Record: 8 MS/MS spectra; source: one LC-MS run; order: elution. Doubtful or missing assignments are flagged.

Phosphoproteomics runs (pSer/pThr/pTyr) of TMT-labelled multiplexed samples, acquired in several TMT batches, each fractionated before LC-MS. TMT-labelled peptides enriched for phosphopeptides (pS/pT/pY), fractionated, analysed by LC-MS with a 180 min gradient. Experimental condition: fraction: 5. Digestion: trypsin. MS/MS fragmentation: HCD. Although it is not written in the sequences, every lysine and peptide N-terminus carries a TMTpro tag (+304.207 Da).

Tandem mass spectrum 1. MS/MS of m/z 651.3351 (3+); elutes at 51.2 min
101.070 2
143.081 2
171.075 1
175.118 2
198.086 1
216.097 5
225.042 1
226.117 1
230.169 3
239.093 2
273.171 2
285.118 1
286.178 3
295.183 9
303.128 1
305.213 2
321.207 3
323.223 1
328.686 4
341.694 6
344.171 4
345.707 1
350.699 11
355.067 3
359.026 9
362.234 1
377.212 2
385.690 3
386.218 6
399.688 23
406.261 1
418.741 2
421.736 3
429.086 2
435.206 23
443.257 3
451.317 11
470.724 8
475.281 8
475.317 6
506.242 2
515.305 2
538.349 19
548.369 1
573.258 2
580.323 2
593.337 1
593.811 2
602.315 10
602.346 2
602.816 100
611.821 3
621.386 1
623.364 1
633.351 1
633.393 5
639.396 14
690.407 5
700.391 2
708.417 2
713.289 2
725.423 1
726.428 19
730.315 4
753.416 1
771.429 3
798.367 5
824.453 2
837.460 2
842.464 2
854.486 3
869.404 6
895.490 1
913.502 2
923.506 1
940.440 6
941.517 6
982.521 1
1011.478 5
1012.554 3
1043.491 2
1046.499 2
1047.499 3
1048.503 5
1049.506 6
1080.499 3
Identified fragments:
  451.32 y1 +K
  538.35 y2 +S
  639.40 y3 +T
  726.43 y4 +S
  854.49 y5 +Q
  941.52 y6 +S
  1012.55 y7 +A
  406.26 b1 +T
  573.26 b2 +S(+79.97)
  798.37 b4 +PQ
  869.40 b5 +A
  940.44 b6 +A
  1011.48 b7 +A
  621.39 y3-H2O
  708.42 y4-H2O
  837.46 y5-NH3
  418.74 y5-H2O²⁺
  923.51 y6-H2O
  475.28 b2-H3PO4
  700.39 b4-H3PO4
  771.43 b5-H3PO4
  842.46 b6-H3PO4
  913.50 b7-H3PO4
  1080.50 b8-H2O
  285.12 SQS-H2O internal
  303.13 SQS internal
  101.07 imm(Q)
  305.21 tag ion
Putative peptide: TS(+79.97)PQAAASQSTSK (almost certain)
Mods: phosphorylation on S2 | Formula: C66[13C]14H137N18[15N]4O31P | Theoretical neutral mass: 1950.9909 Da | Mass error: -3.8 ppm | Bond coverage: 11 of 12 | Residues the ladder does not order: P3-Q4

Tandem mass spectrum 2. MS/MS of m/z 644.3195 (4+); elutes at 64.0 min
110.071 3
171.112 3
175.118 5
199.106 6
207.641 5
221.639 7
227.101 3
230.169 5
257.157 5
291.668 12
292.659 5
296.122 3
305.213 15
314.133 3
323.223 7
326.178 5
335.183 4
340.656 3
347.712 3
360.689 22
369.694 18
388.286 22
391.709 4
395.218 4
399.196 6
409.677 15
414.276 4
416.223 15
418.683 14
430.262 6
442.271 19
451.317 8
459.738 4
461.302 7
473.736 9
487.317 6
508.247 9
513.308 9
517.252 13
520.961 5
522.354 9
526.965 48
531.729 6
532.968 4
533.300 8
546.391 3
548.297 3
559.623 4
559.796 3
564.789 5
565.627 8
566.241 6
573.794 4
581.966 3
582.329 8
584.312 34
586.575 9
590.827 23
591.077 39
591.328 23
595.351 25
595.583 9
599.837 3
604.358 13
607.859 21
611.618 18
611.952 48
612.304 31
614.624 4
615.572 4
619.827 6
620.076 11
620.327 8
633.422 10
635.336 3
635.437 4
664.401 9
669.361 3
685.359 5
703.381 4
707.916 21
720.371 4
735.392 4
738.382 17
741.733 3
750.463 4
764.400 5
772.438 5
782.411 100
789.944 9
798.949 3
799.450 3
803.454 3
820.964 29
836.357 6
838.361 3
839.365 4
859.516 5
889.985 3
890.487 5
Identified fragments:
  175.12 y1 +R
  416.22 y4 +PGS
  584.31 y6 +PA
  292.66 y6²⁺
  685.36 y7 +T
  782.41 y8 +P
  391.71 y8²⁺
  607.86 y9²⁺ +K
  664.40 y10²⁺ +L
  707.92 y11²⁺ +S
  772.44 y12²⁺ +E
  820.96 y13²⁺ +P
  442.27 b1 +H
  221.64 b1²⁺
  513.31 b2 +A
  257.16 b2²⁺
  340.66 b3²⁺ +S(+79.97)
  399.20 y4-NH3
  764.40 y8-H2O
  582.33 b3-H3PO4
  291.67 b3-H3PO4²⁺
  669.36 b4-H3PO4
  335.18 b4-H3PO4²⁺
  836.36 b5-H3PO4
  418.68 b5-H3PO4²⁺
  531.73 b7-H3PO4²⁺
  414.28 a1
  619.83 precursor-H3PO4⁴⁺
  296.12 PES-H2O internal
  314.13 PES internal
  633.42 SLK internal
  859.52 PESLK internal
  110.07 imm(H)
  305.21 tag ion
  620.08 precursor-H3PO4⁴⁺+i
  620.33 precursor-H3PO4⁴⁺+2i
Putative peptide: HAS(+79.97)SS(+79.97)PESLKPTPAPGSR (highly likely)
Mods: phosphorylation on S3 and phosphorylation on S5 | Formula: C92[13C]14H176N26[15N]4O39P2 | Theoretical neutral mass: 2573.2537 Da | Mass error: -1.9 ppm | Bond coverage: 13 of 17 | Residues the ladder does not order: S4-S5, P13-A14, P15-S17

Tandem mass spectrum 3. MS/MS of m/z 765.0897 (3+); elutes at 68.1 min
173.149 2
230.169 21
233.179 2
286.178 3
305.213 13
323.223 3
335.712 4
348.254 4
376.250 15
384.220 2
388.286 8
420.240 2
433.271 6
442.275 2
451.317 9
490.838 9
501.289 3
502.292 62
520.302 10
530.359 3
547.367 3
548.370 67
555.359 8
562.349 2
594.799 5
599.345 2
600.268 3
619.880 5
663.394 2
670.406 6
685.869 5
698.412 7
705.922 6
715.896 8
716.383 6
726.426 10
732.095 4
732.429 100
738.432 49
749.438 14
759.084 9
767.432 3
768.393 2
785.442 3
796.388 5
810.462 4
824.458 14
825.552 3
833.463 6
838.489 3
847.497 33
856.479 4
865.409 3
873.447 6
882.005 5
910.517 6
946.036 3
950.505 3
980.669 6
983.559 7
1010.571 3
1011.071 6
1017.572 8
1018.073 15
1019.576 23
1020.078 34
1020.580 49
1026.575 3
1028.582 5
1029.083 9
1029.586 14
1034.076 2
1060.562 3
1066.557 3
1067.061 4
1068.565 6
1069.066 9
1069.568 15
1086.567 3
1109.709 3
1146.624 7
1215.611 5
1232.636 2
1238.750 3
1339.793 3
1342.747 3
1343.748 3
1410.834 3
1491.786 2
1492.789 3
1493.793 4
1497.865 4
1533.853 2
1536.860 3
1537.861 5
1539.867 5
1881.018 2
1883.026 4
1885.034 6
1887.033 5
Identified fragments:
  451.32 y1 +K
  548.37 y2 +P
  980.67 y3 +K
  490.84 y3²⁺
  1109.71 y4 +E
  555.36 y4²⁺
  1238.75 y5 +E
  619.88 y5²⁺
  1339.79 y6 +T
  670.41 y6²⁺
  1410.83 y7 +A
  705.92 y7²⁺
  1497.87 y8 +S
  749.44 y8²⁺
  847.50 y10²⁺ +PV
  376.25 b1 +A
  433.27 b2 +G
  600.27 b3 +S(+79.97)
  796.39 b5 +PV
  873.45 b11²⁺
  530.36 y2-H2O
  838.49 y10-H2O²⁺
  882.01 y11-H3PO4²⁺
  910.52 y12-H3PO4²⁺
  950.51 y12-H2O²⁺
  502.29 b3-H3PO4
  599.35 b4-H3PO4
  698.41 b5-H3PO4
  785.44 b6-H3PO4
  865.41 b6-H2O
  856.48 b7-H3PO4
  1086.57 b9-H3PO4
  1215.61 b10-H3PO4
  824.46 b11-H3PO4²⁺
  348.25 a1
  768.39 a5
  732.43 precursor-H3PO4³⁺
  759.08 precursor-H2O³⁺
  562.35 EK internal
  305.21 tag ion
Putative peptide: AGS(+79.97)PVSATEEKPK (almost certain)
Mods: phosphorylation on S3 | Formula: C79[13C]21H169N18[15N]6O33P | Theoretical neutral mass: 2292.2548 Da | Mass error: -3.3 ppm | Bond coverage: 11 of 12 | Residues the ladder does not order: P4-V5

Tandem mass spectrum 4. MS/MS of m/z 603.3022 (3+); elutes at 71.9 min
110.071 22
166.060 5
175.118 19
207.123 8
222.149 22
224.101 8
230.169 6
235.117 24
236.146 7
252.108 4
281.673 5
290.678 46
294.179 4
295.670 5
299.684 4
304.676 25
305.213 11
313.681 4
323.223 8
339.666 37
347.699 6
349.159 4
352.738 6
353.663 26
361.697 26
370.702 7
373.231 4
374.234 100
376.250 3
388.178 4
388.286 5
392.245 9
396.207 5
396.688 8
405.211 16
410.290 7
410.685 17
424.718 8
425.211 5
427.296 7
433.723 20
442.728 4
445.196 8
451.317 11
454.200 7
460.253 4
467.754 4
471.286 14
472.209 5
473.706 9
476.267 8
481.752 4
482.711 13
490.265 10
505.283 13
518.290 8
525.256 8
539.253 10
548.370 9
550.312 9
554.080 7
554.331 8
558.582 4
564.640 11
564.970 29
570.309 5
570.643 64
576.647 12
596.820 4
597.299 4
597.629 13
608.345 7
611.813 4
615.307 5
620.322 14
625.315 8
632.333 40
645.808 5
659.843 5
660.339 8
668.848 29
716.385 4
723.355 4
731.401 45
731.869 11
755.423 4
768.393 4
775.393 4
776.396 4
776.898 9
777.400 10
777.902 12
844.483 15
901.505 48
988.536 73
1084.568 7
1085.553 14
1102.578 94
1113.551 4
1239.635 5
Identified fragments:
  175.12 y1 +R
  405.21 y3 +TE
  518.29 y4 +L
  632.33 y5 +N
  731.40 y6 +V
  844.48 y7 +L
  901.51 y8 +G
  988.54 y9 +S
  1102.58 y10 +N
  1239.64 y11 +H
  620.32 y11²⁺
  668.85 y12²⁺ +P
  472.21 b1 +S(+79.97)
  353.66 b3²⁺ +PH
  410.69 b4²⁺ +N
  454.20 b5²⁺ +S
  482.71 b6²⁺ +G
  539.25 b7²⁺ +L
  645.81 b9²⁺ +VN
  388.18 y3-NH3
  615.31 y5-NH3
  1084.57 y10-H2O
  1085.55 y10-NH3
  611.81 y11-NH3²⁺
  659.84 y12-H2O²⁺
  660.34 y12-NH3²⁺
  471.29 b2-H3PO4
  608.35 b3-H3PO4
  304.68 b3-H3PO4²⁺
  361.70 b4-H3PO4²⁺
  445.20 b5-H2O²⁺
  433.72 b6-H3PO4²⁺
  473.71 b6-H2O²⁺
  490.27 b7-H3PO4²⁺
  596.82 b9-H3PO4²⁺
  570.64 precursor-H3PO4³⁺
  597.30 precursor-H2O³⁺
  597.63 precursor-NH3³⁺
  207.12 PH-CO internal
  235.12 PH internal
  252.11 HN internal
  349.16 PHN internal
  110.07 imm(H)
  305.21 tag ion
Putative peptide: S(+79.97)PHNSGLVNLTER (almost certain)
Mods: phosphorylation on S1 | Formula: C67[13C]7H124N21[15N]2O27P | Theoretical neutral mass: 1806.8950 Da | Mass error: -5.7 ppm | Bond coverage: 11 of 12 | Residues the ladder does not order: T11-E12

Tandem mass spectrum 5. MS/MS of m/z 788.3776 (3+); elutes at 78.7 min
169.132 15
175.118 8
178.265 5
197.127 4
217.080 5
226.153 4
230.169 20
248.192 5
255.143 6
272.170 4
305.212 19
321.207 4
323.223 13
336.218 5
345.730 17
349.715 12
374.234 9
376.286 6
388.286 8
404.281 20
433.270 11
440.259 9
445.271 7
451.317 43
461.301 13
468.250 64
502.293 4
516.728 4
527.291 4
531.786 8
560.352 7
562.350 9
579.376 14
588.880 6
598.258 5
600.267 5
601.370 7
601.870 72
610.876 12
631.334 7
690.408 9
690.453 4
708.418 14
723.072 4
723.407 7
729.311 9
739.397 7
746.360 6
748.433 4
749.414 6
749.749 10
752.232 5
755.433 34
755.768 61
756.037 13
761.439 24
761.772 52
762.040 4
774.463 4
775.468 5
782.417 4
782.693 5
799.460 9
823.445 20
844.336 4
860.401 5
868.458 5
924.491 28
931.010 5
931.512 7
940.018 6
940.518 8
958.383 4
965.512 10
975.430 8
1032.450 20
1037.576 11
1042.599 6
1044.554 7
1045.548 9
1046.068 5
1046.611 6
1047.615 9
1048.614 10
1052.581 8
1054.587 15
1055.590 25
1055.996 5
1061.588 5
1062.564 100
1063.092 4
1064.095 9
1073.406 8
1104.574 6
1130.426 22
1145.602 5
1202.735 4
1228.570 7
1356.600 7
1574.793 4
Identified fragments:
  451.32 y1 +K
  579.38 y2 +Q
  708.42 y3 +E
  823.45 y4 +D
  924.49 y5 +T
  1037.58 y6 +L
  600.27 b3 +S(+79.97)AG
  729.31 b4 +E
  844.34 b5 +D
  958.38 b6 +N
  1073.41 b7 +D
  1130.43 b8 +G
  562.35 y2-NH3
  690.41 y3-H2O
  445.27 b2-H3PO4
  502.29 b3-H3PO4
  631.33 b4-H3PO4
  746.36 b5-H3PO4
  860.40 b6-H3PO4
  975.43 b7-H3PO4
  1032.45 b8-H3PO4
  1228.57 b10-H3PO4
  305.21 tag ion
Putative peptide: S(+79.97)AGEDNDGPVLTDEQK (highly likely)
Mods: phosphorylation on S1 | Formula: C83[13C]14H158N21[15N]4O40P | Theoretical neutral mass: 2362.1187 Da | Mass error: -3.3 ppm | Bond coverage: 12 of 15 | Residues the ladder does not order: S1-G3, P9-V10

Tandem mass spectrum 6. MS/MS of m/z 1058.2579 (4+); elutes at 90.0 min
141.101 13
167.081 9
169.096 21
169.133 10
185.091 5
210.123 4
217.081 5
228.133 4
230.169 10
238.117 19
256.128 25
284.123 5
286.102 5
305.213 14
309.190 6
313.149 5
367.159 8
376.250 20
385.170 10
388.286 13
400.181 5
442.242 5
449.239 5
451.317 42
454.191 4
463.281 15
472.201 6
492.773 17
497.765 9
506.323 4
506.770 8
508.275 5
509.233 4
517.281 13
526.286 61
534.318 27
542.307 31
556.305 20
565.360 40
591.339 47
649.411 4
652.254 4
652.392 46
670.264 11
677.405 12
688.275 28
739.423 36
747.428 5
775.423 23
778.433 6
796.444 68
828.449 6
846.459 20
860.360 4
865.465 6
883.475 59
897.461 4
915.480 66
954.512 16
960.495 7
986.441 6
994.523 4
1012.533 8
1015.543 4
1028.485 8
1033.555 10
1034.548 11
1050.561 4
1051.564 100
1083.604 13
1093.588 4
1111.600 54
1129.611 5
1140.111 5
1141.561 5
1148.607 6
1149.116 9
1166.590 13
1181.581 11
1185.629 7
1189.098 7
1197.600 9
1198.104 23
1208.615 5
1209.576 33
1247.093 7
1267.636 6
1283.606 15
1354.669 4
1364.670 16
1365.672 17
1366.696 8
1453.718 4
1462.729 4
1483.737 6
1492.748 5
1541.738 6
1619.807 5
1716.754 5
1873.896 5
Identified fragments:
  451.32 y1 +K
  565.36 y2 +N
  652.39 y3 +S
  739.42 y4 +S
  796.44 y5 +G
  883.48 y6 +S
  442.24 y6²⁺
  954.51 y7 +A
  1051.56 y8 +P
  526.29 y8²⁺
  1166.59 y9 +D
  1267.64 y10 +T
  1354.67 y11 +S
  376.25 b1 +A
  463.28 b2 +S
  534.32 b3 +A
  591.34 b4 +G
  775.42 b6 +PS
  846.46 b7 +A
  1209.58 b10 +S(+79.97)PV
  778.43 y5-H2O
  865.47 y6-H2O
  1033.56 y8-H2O
  517.28 y8-H2O²⁺
  828.45 b7-H2O
  915.48 b8-H3PO4
  1012.53 b9-H3PO4
  1111.60 b10-H3PO4
  1197.60 b23-H3PO4²⁺
  506.32 a3
  747.43 a6
  1181.58 a10
  141.10 AP-CO internal
  167.08 PS-H2O internal
  169.10 AP internal
  185.09 PS internal
  217.08 SE internal
  238.12 PSA-H2O internal
  256.13 PSA internal
  284.12 DPA internal
  313.15 SAGP internal
  385.17 PASE internal
  400.18 PASGS internal
  472.20 PASES internal
  305.21 tag ion
  1198.10 b23-H3PO4²⁺+i
Putative peptide: ASAGPSAS(+79.97)PVPSAPSS(+79.97)PRPAAALPASESTDPASGSSNK (about even) or ASAGPSAS(+79.97)PVPSAPS(+79.97)SPRPAAALPASESTDPASGSSNK (less likely) or ASAGPSAS(+79.97)PVPS(+79.97)APSSPRPAAALPASESTDPASGSSNK (less likely) or ASAGPSAS(+79.97)PVPSAPSSPRPAAALPAS(+79.97)ESTDPASGSSNK (less likely)
Too few site-determining ions to place the modification firmly.

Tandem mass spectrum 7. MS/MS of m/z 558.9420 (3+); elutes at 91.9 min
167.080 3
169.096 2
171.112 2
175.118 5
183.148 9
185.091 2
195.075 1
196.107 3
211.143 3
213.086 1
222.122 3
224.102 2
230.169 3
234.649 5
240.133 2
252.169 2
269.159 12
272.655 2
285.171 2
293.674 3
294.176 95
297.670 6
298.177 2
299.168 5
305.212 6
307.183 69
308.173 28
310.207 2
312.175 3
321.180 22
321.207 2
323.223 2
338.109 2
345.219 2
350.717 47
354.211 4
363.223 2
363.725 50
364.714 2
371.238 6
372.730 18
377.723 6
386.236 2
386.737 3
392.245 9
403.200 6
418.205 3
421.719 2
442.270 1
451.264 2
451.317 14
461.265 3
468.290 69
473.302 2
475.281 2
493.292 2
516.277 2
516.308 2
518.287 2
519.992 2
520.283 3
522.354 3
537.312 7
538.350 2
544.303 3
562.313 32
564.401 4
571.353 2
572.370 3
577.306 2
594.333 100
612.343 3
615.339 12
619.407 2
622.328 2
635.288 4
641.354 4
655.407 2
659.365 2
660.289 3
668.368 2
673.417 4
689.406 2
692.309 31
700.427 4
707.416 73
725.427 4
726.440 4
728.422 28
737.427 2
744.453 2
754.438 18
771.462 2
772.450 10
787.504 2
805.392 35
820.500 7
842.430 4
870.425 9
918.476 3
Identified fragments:
  175.12 y1 +R
  371.24 y3 +PV
  468.29 y4 +P
  234.65 y4²⁺
  635.29 y5 +S(+79.97)
  692.31 y6 +G
  805.39 y7 +I
  403.20 y7²⁺
  918.48 y8 +I
  392.25 b1 +S
  493.29 b2 +T
  660.29 b3 +S(+79.97)
  870.43 b5 +PI
  354.21 y3-NH3
  451.26 y4-NH3
  537.31 y5-H3PO4
  269.16 y5-H3PO4²⁺
  594.33 y6-H3PO4
  297.67 y6-H3PO4²⁺
  707.42 y7-H3PO4
  820.50 y8-H3PO4
  475.28 b2-H2O
  562.31 b3-H3PO4
  659.37 b4-H3PO4
  772.45 b5-H3PO4
  842.43 a5
  171.11 IG internal
  183.15 PI-CO internal
  211.14 PI internal
  338.11 IGS(+79.97) internal
  305.21 tag ion
Putative peptide: STS(+79.97)PIIGS(+79.97)PPVR (almost certain)
Mods: phosphorylation on S3 and phosphorylation on S8 | Formula: C61[13C]7H118N16[15N]2O26P2 | Theoretical neutral mass: 1673.8115 Da | Mass error: -4.4 ppm | Bond coverage: 10 of 11 | Residues the ladder does not order: P10-V11

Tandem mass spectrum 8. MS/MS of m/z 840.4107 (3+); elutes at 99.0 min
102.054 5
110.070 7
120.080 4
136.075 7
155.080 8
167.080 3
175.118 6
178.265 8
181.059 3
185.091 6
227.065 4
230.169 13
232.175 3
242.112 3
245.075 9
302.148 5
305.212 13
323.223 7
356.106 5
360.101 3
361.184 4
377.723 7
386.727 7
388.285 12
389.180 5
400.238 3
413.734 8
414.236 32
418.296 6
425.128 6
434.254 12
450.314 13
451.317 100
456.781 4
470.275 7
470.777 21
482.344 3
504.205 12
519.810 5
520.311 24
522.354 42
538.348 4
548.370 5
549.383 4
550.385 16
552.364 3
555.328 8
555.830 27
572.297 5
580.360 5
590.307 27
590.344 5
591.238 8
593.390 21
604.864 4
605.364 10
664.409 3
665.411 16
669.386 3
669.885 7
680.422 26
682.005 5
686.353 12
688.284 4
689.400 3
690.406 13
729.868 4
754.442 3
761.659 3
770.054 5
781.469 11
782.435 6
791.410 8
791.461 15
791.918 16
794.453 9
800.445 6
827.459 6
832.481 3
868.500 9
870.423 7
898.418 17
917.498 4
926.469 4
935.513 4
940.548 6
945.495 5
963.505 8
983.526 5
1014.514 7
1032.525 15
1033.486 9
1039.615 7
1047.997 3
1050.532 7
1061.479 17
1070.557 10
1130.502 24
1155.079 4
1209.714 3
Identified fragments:
  451.32 y1 +K
  522.35 y2 +A
  593.39 y3 +A
  680.42 y4 +S
  781.47 y5 +T
  868.50 y6 +S
  983.53 y7 +D
  1070.56 y8 +S
  686.35 y11²⁺ +PGF
  729.87 y12²⁺ +S
  434.25 b1 +E
  688.28 b3 +SS(+79.97)
  898.42 b5 +PL
  1061.48 b6 +Y
  590.31 b3-H3PO4
  800.45 b5-H3PO4
  963.51 b6-H3PO4
  1050.53 b7-H3PO4
  1130.50 b7-H2O
  870.42 a5
  1033.49 a6
  242.11 SPG internal
  302.15 PGF internal
  389.18 SPGF internal
  504.21 PGFSD internal
  591.24 PGFSDS internal
  102.05 imm(E)
  120.08 imm(F)
  136.08 imm(Y)
  305.21 tag ion
Putative peptide: ESS(+79.97)PLYSPGFSDSTSAAK (more likely than not) or ES(+79.97)SPLYSPGFSDSTSAAK (less likely)
Too few site-determining ions to place the modification firmly.